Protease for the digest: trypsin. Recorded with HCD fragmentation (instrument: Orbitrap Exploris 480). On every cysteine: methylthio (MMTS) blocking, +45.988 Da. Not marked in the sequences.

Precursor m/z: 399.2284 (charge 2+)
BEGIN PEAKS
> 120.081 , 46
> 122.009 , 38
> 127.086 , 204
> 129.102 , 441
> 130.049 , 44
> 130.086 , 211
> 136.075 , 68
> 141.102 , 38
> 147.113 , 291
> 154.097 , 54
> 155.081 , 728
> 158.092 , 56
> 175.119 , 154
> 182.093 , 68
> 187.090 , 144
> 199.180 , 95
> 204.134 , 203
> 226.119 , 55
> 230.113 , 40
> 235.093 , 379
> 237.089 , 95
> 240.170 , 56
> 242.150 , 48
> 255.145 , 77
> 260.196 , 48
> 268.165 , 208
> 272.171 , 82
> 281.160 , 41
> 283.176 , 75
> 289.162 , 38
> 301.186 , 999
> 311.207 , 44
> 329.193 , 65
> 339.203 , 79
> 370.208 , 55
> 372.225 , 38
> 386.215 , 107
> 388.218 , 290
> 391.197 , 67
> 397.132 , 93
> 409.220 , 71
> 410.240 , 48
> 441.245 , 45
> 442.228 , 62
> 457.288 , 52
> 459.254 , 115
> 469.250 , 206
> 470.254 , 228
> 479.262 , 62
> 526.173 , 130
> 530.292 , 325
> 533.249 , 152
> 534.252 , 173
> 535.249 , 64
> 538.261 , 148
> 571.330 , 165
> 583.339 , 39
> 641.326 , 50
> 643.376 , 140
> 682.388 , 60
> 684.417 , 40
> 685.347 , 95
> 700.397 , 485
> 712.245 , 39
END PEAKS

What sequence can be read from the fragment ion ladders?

From precursor m/z 399.2284 and charge 2+, the neutral mass comes to 796.442 Da.

Series: y; read from: C-terminus; start: water plus a proton (19.018):
y1 147.113: +128.095 = K
y2 204.134: +57.021 = G
y3 301.186: +97.052 = P
y4 388.218: +87.032 = S
y5 459.254: +71.036 = A
y6 530.292: +71.038 = A
y7 643.376: +113.084 = L/I
y8 700.397: +57.021 = G
Difference between MH+ and the last y ion: 97.05 = P

In the b series, reading runs from the N-terminus and begins at a proton (1.007):
b2 155.081: +154.074 = possibly G + P (order not shown)
b3 268.165: +113.084 = L/I
b4 339.203: +71.038 = A
b5 410.240: +71.037 = A

With a calculated mass of 796.444 Da, PGLAASPGK is the matched peptide. Telling L from I takes more than these masses.

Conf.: 0.99
Assigned peaks: 147.11 y1; 204.13 y2; 301.19 y3; 388.22 y4; 459.25 y5; 530.29 y6; 643.38 y7; 700.40 y8; 155.08 b2; 268.17 b3; 339.20 b4; 410.24 b5; 129.10 y1-H2O; 130.09 y1-NH3; 283.18 y3-H2O; 370.21 y4-H2O; 441.25 y5-H2O; 442.23 y5-NH3; 682.39 y8-H2O; 479.26 b6-H2O; 127.09 a2; 240.17 a3; 311.21 a4; 230.11 internal AAS; 242.15 internal GLA